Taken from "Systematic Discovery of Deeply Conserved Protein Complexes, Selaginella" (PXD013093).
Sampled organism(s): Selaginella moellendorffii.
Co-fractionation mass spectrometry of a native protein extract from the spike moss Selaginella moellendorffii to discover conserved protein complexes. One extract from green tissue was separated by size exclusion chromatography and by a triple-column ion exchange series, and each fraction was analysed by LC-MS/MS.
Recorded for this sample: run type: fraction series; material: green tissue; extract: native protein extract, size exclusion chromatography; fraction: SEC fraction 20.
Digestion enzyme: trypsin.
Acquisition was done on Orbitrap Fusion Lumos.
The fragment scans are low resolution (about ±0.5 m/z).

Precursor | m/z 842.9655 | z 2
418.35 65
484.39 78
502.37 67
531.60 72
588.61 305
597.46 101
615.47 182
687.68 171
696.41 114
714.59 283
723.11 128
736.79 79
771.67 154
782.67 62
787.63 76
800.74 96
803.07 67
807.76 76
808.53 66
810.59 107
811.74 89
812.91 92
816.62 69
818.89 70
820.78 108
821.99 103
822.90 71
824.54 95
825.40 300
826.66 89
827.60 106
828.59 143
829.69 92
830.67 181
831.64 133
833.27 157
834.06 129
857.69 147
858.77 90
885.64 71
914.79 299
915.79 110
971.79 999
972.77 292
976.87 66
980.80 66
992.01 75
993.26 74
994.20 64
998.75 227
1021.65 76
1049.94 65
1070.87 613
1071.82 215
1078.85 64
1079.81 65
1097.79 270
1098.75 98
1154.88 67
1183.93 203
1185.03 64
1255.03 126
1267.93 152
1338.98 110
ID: ESDVAIVGGGIVGLATAR - confident, 99%
Theoretical neutral mass: 1683.9155 Da | Mass error: +0.5 ppm | Intensity explained: 68% | Cleavages seen: 12 of 17 | Neutral mass: 1683.916 Da | Order taken from the database: E1-V4, T16-R18
Ions assigned:
m/z 418.35: y4
m/z 531.60: y5
m/z 588.61: y6
m/z 687.68: y7
m/z 800.74: y8
m/z 857.69: y9
m/z 914.79: y10
m/z 971.79: y11
m/z 1070.87: y12
m/z 1183.93: y13
m/z 1255.03: y14
m/z 502.37: b5
m/z 615.47: b6
m/z 714.59: b7
m/z 771.67: b8
m/z 828.59: b9
m/z 885.64: b10
m/z 998.75: b11
m/z 1097.79: b12
m/z 1154.88: b13
m/z 1267.93: b14
m/z 1338.98: b15
m/z 782.67: y8-H2O
m/z 484.39: b5-H2O
m/z 597.46: b6-H2O
m/z 810.59: b9-H2O
m/z 980.80: b11-H2O
m/z 1079.81: b12-H2O
m/z 829.69: b9+i
m/z 858.77: y9+i
m/z 915.79: y10+i
m/z 972.77: y11+i
m/z 1071.82: y12+i
m/z 1098.75: b12+i
m/z 1185.03: y13+i